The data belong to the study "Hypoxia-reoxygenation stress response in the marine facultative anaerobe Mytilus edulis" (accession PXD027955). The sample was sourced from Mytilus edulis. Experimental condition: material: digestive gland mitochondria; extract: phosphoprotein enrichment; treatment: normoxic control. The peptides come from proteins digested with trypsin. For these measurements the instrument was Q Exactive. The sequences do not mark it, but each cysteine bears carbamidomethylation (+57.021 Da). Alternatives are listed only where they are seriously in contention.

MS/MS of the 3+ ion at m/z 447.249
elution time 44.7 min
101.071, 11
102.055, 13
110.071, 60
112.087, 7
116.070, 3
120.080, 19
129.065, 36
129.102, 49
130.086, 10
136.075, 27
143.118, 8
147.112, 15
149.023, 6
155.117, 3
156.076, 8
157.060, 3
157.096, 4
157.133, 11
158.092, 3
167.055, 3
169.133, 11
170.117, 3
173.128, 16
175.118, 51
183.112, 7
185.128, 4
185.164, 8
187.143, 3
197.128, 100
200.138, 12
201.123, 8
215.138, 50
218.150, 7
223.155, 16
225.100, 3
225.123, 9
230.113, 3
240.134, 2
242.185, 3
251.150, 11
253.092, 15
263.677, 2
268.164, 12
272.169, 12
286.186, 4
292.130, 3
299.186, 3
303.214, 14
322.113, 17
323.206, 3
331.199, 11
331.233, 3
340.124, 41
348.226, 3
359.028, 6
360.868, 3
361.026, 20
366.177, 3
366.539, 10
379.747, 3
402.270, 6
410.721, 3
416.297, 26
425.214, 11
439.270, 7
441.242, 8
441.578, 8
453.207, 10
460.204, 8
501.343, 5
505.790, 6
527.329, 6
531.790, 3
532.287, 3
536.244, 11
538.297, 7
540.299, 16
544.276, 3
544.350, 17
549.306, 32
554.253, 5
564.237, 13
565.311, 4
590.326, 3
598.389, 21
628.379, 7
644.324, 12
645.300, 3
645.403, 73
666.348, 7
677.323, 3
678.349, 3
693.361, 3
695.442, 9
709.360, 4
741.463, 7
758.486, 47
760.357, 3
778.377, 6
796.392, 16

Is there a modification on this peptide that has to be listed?
Nope.

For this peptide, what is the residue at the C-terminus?
The residue is arginine (R).

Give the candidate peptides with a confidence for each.
EISDHITQLKR - 0.99

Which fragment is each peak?
175.118 (y1); 303.214 (y2); 416.297 (y3); 544.350 (y4); 645.403 (y5); 323.206 (y5(2+)); 758.486 (y6); 379.747 (y6(2+)); 505.790 (y8(2+)); 549.306 (y9(2+)); 366.539 (y9(3+)); 158.092 (y1-NH3); 286.186 (y2-NH3); 200.138 (y3-NH3(2+)); 527.329 (y4-NH3); 628.379 (y5-NH3); 741.463 (y6-NH3); 439.270 (y7-H2O(2+)); 540.299 (y9-H2O(2+)); 225.123 (b2-H2O); 564.237 (b5-H2O); 677.323 (b6-H2O); 778.377 (b7-H2O); 102.055 (a1); 215.138 (a2); 441.242 (prec-H2O(3+)); 173.128 (internal IS-CO); 183.112 (internal IS-H2O); 201.123 (internal IS); 223.155 (internal HI-CO); 225.100 (internal DH-CO); 230.113 (internal TQ); 242.185 (internal LK); 251.150 (internal HI); 253.092 (internal DH); 322.113 (internal SDH-H2O); 340.124 (internal SDH); 366.177 (internal DHI); 453.207 (internal ISDH); 101.071 (imm(Q)); 110.071 (imm(H)); 112.087 (imm(R-NH3)); 441.578 (prec-H2O(3+) M+1)